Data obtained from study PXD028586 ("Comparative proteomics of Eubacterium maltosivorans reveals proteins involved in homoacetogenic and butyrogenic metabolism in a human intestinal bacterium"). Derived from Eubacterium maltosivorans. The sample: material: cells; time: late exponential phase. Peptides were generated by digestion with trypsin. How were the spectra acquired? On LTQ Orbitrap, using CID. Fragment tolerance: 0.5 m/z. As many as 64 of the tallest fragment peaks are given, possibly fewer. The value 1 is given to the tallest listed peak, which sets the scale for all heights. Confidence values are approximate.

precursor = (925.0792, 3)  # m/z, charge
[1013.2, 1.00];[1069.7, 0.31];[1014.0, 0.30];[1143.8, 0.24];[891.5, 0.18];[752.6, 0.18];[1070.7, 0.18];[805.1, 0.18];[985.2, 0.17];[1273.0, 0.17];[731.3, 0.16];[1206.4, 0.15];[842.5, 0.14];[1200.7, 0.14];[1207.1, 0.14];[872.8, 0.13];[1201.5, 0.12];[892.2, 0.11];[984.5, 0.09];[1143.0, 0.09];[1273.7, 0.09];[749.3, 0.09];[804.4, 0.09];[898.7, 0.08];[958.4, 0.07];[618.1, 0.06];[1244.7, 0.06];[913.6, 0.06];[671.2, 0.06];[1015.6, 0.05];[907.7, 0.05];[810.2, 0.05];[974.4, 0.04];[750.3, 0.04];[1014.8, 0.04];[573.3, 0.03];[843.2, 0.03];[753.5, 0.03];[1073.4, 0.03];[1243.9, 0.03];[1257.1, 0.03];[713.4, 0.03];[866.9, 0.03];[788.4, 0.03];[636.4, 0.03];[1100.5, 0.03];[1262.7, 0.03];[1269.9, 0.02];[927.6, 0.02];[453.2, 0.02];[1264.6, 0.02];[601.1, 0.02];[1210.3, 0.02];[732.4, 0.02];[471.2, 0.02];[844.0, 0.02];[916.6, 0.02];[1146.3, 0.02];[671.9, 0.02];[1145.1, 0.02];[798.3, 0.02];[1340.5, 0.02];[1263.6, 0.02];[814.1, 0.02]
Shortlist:
- TGAGSDFLGWYDYPVAYDKEEYAR (high)
Theoretical neutral mass: 2772.2344 Da; Mass error: -6.7 ppm; Matched intensity: 49%; Bonds covered: 12 of 23; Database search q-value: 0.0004; Neutral mass: 2772.216 Da; Order taken from the database: T1-G2, G4-S5, W10-Y11, P14-A16, Y17-Y22, A23-R24
Fragment assignments: y16++ 1013.2, y17++ 1069.7, y14++ or y23+++ 891.5, y12++ 752.6, y21++ 1273.0, b8-H2O 731.3, y19++ 1200.7, y22+++ 872.8, y15++ 984.5, y18++ 1143.0, b8 749.3, y13++ 810.2, b10-H2O 974.4, b8 M+1 750.3, y8 1073.4, b9-H2O 788.4, b7 636.4, b22++ 1264.6, b8-H2O M+1 732.4, b6-H2O 471.2, y11 1340.5